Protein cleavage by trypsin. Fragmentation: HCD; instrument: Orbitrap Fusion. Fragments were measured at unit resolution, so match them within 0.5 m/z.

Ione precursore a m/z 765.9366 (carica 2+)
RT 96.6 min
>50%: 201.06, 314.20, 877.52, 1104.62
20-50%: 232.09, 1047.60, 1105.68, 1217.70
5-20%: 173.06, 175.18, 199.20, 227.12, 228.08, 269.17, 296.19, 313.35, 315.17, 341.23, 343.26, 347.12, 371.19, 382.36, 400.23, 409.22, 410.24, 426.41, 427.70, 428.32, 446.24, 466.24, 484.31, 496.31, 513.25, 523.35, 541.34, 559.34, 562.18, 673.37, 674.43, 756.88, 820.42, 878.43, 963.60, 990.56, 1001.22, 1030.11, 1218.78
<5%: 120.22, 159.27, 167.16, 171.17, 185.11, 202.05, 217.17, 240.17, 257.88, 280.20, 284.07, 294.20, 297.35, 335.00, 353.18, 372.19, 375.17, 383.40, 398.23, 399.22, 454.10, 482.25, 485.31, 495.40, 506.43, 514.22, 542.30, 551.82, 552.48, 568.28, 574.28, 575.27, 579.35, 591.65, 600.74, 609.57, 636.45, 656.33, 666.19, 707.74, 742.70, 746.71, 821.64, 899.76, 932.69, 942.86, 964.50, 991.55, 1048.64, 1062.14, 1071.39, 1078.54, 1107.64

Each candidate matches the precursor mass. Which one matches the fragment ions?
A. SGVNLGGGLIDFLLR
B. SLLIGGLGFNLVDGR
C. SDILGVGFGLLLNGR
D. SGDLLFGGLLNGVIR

It's B: SLLIGGLGFNLVDGR.

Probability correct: 99%
What each peak is:
* 120.22 = Imm-F
* 173.06 = a2+
* 175.18 = y1+
* 201.06 = b2+
* 232.09 = y2+
* 296.19 = b3-H2O+
* 314.20 = b3+
* 347.12 = y3+
* 399.22 = a4+
* 409.22 = b4-H2O+
* 410.24 = b4-NH3+
* 428.32 = y4-H2O+
* 446.24 = y4+
* 466.24 = b5-H2O+
* 484.31 = b5+
* 513.25 = a6+
* 523.35 = b6-H2O+
* 559.34 = y5+
* 636.45 = b7-H2O+
* 656.33 = y6-NH3+
* 673.37 = y6+
* 756.88 = precursor-H2O++
* 820.42 = y7+
* 877.52 = y8+
* 878.43 = y8+ M+1
* 990.56 = y9+
* 991.55 = y9+ M+1
* 1047.60 = y10+
* 1048.64 = y10+ M+1
* 1104.62 = y11+
* 1105.68 = y11+ M+1
* 1217.70 = y12+
* 1218.78 = y12+ M+1